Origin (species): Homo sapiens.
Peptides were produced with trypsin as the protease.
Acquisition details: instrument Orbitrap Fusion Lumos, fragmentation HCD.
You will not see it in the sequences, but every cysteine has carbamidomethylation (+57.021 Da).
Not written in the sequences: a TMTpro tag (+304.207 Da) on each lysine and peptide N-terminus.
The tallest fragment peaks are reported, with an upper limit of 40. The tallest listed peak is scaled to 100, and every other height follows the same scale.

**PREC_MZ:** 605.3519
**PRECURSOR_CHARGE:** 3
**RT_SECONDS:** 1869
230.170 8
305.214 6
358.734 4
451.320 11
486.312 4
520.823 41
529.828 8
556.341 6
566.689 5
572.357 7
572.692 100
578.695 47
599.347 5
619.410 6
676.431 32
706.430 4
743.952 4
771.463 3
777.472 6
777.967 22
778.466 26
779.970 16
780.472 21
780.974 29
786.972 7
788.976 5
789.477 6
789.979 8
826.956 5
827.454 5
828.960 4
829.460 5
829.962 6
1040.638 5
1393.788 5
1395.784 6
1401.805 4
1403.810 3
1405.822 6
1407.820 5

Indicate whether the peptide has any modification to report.
Yes. Modification(s): phosphorylation on S4.

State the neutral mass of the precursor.
Result 1813.034 Da; calc: (m/z − 1.00728) × 3.

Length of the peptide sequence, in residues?
7 residues long.

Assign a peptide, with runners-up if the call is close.
  SKFS[Phospho]PQK | 0.98

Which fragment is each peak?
{"572.69": "parent-H3PO4 3+", "520.82": "b4-H3PO4 2+", "676.43": "y3", "451.32": "y1", "305.21": "cleaved tag", "599.35": "parent-H2O 3+", "1040.64": "b4-H3PO4", "486.31": "b3 2+"}

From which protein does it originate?
E3 ubiquitin-protein ligase RAD18 (RAD18, Q9NS91), residues 155 to 161.

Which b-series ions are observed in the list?
b3.